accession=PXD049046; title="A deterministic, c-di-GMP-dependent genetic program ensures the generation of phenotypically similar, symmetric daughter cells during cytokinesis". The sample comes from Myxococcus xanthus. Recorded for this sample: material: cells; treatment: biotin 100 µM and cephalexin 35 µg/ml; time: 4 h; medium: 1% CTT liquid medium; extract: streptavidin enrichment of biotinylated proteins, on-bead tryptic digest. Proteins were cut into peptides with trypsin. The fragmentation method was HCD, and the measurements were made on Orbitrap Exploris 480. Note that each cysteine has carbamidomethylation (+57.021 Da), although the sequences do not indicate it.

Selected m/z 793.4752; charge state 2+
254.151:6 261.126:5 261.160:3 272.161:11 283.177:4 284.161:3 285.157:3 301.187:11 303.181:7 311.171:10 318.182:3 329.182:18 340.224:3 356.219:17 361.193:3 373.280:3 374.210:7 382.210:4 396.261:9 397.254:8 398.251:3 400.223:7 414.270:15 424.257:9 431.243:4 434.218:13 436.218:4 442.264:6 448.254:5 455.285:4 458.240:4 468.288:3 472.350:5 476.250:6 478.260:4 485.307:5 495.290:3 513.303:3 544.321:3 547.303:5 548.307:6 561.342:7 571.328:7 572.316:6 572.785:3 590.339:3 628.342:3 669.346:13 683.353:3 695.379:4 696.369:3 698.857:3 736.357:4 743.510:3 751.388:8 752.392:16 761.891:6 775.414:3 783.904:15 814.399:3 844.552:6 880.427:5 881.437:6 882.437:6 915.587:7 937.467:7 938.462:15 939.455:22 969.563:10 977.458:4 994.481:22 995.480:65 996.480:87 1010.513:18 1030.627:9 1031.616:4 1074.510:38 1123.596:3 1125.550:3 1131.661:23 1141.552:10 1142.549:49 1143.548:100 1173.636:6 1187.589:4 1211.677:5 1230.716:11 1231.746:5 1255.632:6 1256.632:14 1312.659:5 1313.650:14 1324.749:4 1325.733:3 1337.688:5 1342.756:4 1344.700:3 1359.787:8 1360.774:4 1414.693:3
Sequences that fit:
  LLEVTDATTAVVLLK (90%)
Modified residues: none
Formula: C72H128N16O23
Calculated monoisotopic mass: 1584.9338 Da
Mass error: +1.3 ppm
Matched intensity: 12%
Bond coverage: 9 of 14
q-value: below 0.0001
Precursor neutral mass: 1584.936 Da
Residues whose order the peaks leave open: T9-V11, L13-K15
Fragment assignments:
373.280 → y3
472.350 → y4
743.510 → y7
844.552 → y8
915.587 → y9
1030.627 → y10
1131.661 → y11
1230.716 → y12
1359.787 → y13
356.219 → b3
455.285 → b4
414.270 → y8-NH3++
1342.756 → y13-NH3
Apparently also in the isolation window: LGTGLFGGEGFIMQR/2 at m/z 791.91, with b3 272.161, y2 303.181, b4 329.182, y3 434.218, b5 442.264, y4 547.303, y6 751.388, y9 994.481, y10 1141.552